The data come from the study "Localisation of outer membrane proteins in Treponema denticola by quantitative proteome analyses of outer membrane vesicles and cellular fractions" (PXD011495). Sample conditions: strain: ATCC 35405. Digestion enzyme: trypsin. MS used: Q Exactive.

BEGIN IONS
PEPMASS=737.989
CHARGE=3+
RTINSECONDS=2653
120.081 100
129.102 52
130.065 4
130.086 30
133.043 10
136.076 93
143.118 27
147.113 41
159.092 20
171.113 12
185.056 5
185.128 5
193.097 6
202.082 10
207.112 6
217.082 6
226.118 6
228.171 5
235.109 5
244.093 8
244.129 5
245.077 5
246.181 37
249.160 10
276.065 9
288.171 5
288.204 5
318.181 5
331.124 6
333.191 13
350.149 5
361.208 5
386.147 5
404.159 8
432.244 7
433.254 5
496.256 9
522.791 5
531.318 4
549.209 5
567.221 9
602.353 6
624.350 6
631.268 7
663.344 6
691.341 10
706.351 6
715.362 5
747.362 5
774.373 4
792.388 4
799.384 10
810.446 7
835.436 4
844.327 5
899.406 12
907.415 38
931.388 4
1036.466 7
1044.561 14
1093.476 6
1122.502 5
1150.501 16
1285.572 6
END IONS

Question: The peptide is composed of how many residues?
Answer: 17 residues.

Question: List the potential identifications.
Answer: YLREETDEGGYC[+57.0215]DKYWK
Estimated probability: 90%
Other contenders: nothing close

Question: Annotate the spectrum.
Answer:
  147.113 y1
  333.191 y2
  496.256 y3
  624.350 y4
  899.406 y6
  433.254 b3
  691.341 b5
  792.388 b6
  907.415 b7
  1036.466 b8
  1093.476 b9
  1150.501 b10
  129.102 y1-H2O
  130.086 y1-NH3
  774.373 b6-H2O
  931.388 b15-H2O^2+
  249.160 a2
  663.344 a5
  1122.502 a10
  217.082 internal-TD
  244.093 internal-EGG
  244.129 internal-DK
  245.077 internal-DE
  276.065 internal-C[+57.0215]D
  350.149 internal-YW
  404.159 internal-C[+57.0215]DK
  567.221 internal-YC[+57.0215]DK
  133.043 C(cam) immonium
  136.076 Y immonium
  159.092 W immonium
Further peaks fit a co-eluting peptide: GLFSNEAGM[+15.9949]GSTPHAHAVADVK [z=3] - b2 171.113, y2 246.181, b3 318.181, y3 361.208, y4 432.244, y6 602.353, y8 810.446, y10 1044.561